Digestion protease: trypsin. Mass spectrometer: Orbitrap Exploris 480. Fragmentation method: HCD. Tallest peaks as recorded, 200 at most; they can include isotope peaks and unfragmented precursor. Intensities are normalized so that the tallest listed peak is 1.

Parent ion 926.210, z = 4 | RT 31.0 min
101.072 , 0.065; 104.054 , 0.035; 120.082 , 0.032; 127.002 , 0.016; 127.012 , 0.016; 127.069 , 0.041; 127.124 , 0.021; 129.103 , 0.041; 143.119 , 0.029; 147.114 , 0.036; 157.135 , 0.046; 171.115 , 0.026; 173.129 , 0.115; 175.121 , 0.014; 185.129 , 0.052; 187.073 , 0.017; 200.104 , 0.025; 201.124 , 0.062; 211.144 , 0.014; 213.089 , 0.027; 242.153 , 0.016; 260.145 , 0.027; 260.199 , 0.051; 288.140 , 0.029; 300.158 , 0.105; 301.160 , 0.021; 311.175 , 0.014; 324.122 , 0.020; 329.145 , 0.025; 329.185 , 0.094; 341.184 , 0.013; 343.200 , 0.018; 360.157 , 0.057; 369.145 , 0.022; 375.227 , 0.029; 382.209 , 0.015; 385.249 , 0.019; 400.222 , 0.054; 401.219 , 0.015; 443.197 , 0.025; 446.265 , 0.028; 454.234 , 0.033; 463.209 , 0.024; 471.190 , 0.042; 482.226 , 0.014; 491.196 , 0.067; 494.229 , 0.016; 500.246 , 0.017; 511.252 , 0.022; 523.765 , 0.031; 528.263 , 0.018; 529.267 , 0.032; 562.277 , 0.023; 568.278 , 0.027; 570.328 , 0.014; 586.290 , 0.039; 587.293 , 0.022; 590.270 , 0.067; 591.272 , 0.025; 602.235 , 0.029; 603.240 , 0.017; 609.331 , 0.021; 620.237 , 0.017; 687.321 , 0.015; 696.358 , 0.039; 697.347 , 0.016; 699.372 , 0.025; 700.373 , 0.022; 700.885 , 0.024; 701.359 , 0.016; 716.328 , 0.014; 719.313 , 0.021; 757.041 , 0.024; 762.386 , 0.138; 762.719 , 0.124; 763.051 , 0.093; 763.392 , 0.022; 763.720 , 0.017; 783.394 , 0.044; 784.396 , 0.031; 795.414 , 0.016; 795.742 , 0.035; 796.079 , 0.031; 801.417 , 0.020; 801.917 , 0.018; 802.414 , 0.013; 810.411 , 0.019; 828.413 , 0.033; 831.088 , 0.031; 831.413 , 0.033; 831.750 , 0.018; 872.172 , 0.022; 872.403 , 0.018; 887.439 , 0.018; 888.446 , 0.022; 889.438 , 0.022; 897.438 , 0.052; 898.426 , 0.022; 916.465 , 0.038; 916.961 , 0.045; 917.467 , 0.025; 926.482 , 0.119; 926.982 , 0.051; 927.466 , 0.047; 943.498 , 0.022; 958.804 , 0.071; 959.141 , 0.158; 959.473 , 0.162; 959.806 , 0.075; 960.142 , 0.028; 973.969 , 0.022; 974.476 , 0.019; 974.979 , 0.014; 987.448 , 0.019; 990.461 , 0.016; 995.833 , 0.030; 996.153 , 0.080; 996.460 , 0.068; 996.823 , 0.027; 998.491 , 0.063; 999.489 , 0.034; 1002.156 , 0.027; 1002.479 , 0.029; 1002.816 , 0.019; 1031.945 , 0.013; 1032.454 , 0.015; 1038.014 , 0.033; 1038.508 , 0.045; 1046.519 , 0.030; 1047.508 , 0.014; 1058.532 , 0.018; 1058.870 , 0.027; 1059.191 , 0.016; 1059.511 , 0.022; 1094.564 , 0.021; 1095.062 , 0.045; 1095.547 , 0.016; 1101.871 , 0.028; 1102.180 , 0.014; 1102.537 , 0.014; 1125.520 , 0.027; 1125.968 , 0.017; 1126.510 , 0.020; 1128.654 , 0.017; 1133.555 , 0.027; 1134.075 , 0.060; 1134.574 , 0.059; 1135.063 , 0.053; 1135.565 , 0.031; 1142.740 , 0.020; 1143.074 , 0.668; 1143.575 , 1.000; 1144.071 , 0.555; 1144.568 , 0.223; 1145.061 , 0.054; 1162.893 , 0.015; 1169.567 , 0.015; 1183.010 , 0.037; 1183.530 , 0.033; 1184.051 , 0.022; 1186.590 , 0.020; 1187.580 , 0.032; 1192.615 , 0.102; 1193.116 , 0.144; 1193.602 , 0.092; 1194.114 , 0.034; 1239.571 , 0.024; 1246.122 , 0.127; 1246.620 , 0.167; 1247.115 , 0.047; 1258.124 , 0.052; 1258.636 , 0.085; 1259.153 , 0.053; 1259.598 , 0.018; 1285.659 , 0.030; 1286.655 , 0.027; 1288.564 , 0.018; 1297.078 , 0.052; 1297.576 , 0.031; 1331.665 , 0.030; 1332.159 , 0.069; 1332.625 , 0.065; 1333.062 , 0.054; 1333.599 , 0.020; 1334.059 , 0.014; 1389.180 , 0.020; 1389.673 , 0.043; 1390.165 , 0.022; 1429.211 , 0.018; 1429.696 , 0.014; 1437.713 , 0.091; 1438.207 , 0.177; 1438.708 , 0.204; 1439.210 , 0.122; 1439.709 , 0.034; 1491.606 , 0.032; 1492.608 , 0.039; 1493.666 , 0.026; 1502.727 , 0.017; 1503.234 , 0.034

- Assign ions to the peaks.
  175.121 -> y1 +R; 701.359 -> y5; 801.417 -> y13 2+; 916.465 -> y15 2+ +TE; 973.969 -> y16 2+ +D; 1038.014 -> y17 2+ +Q; 1094.564 -> y18 2+ +L; 1143.074 -> y19 2+ +P; 762.386 -> y19 3+; 1192.615 -> y20 2+ +V; 795.414 -> y20 3+; 1258.124 -> y21 2+ +M; 1331.665 -> y22 2+ +F; 1389.180 -> y23 2+ +D; 1437.713 -> y24 2+ +P; 958.804 -> y24 3+; 1058.532 -> y27 3+ +GIE; 201.124 -> b2 +SI; 329.185 -> b3 +Q; 400.222 -> b4 +A; 529.267 -> b5 +E; 586.290 -> b6 +G; 699.372 -> b7 +I; 828.413 -> b8 +E; 1187.580 -> b11 +PDF; 783.394 -> y6-NH3; 1134.075 -> y19-H2O 2+; 1429.211 -> y24-NH3 2+; 311.175 -> b3-H2O; 382.209 -> b4-H2O; 511.252 -> b5-H2O; 568.278 -> b6-H2O; 810.411 -> b8-H2O; 1169.567 -> b11-H2O; 173.129 -> a2; 300.158 -> int(EGI); 360.157 -> int(PDF); 454.234 -> int(PLQD); 491.196 -> int(PDFM); 590.270 -> int(PDFMV); 687.321 -> int(PDFMVP); 101.072 -> immonium Q; 104.054 -> immonium M; 120.082 -> immonium F; 301.160 -> int(EGI) iso1; 587.293 -> b6 iso1; 591.272 -> int(PDFMV) iso1; 700.373 -> b7 iso1; 762.719 -> y19 3+ iso1; 763.051 -> y19 3+ iso2; 763.392 -> y19 3+ iso3; 784.396 -> y6-NH3 iso1; 795.742 -> y20 3+ iso1; 796.079 -> y20 3+ iso2; 801.917 -> y13 2+ iso1; 802.414 -> y13 2+ iso2; 916.961 -> y15 2+ iso1; 917.467 -> y15 2+ iso2; 959.141 -> y24 3+ iso1; 959.473 -> y24 3+ iso2; 959.806 -> y24 3+ iso3; 974.476 -> y16 2+ iso1; 974.979 -> y16 2+ iso2; 1038.508 -> y17 2+ iso1; 1058.870 -> y27 3+ iso1; 1095.062 -> y18 2+ iso1; 1134.574 -> y19-H2O 2+ iso1; 1143.575 -> y19 2+ iso1; 1144.071 -> y19 2+ iso2; 1144.568 -> y19 2+ iso3; 1193.116 -> y20 2+ iso1; 1258.636 -> y21 2+ iso1; 1332.159 -> y22 2+ iso1; 1389.673 -> y23 2+ iso1; 1390.165 -> y23 2+ iso2; 1438.207 -> y24 2+ iso1; 1438.708 -> y24 2+ iso2; 1439.210 -> y24 2+ iso3

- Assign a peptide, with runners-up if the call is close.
  SIQAEGIEPDFMVPLQDTESDRDKLSVNHQFR, firm

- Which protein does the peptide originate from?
  Peptidase S41 (C3Y92_08040, A0A4V0YQR1, Solidesulfovibrio carbinolicus), residues 345 to 376.

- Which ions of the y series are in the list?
  y1, y5, y13, y15, y16, y17, y18, y19, y20, y21, y22, y23, y24 and y27.

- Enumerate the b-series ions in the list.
  b2, b3, b4, b5, b6, b7, b8 and b11.